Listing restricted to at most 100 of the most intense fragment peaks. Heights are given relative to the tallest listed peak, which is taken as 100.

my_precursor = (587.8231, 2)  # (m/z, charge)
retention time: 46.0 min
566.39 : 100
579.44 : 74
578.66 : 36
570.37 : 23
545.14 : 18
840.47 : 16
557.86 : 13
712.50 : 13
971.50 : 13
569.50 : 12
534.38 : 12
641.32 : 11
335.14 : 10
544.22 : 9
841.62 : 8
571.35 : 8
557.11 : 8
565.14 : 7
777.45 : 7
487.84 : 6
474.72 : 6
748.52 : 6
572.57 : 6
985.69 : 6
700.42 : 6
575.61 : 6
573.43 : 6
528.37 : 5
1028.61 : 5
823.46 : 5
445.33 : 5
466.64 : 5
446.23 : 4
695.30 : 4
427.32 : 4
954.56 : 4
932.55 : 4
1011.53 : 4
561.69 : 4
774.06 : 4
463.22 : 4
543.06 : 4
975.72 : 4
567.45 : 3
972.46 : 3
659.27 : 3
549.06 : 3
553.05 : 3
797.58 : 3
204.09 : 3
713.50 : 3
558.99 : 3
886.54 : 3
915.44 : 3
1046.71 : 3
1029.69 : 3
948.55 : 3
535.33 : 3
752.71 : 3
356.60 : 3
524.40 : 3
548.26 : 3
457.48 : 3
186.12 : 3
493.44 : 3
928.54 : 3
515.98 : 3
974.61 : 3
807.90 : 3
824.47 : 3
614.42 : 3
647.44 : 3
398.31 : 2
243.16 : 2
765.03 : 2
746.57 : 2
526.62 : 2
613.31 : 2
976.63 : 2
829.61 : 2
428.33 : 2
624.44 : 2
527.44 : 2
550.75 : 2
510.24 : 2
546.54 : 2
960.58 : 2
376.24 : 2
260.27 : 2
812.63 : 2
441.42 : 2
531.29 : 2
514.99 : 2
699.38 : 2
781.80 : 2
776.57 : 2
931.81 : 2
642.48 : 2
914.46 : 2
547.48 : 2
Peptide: (carb)-RGAVTIAQMGK
Match probability: 80%
Other contenders: none in contention
Measured neutral mass: 1173.632 Da
Assigned peaks:
204.09  y2
335.14  y3
427.32  b4
463.22  y4
510.24  b5-H2O
528.37  b5
534.38  y5
535.33  y5 M+1
578.66  prec-H2O++
624.44  b6-NH3
641.32  b6
642.48  b6 M+1
647.44  y6
712.50  b7
713.50  b7 M+1
823.46  b8-NH3
824.47  b8-NH3 M+1
840.47  b8
841.62  b8 M+1
954.56  b9-NH3
971.50  b9
972.46  b9 M+1
1011.53  b10-NH3
1028.61  b10
1029.69  b10 M+1

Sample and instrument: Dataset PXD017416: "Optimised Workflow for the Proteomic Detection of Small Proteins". Taxon: Bacillus subtilis subsp. subtilis str. 168. Digestion: trypsin. Fragmentation by CID. Low-resolution MS/MS; allow 0.5 m/z on fragment masses.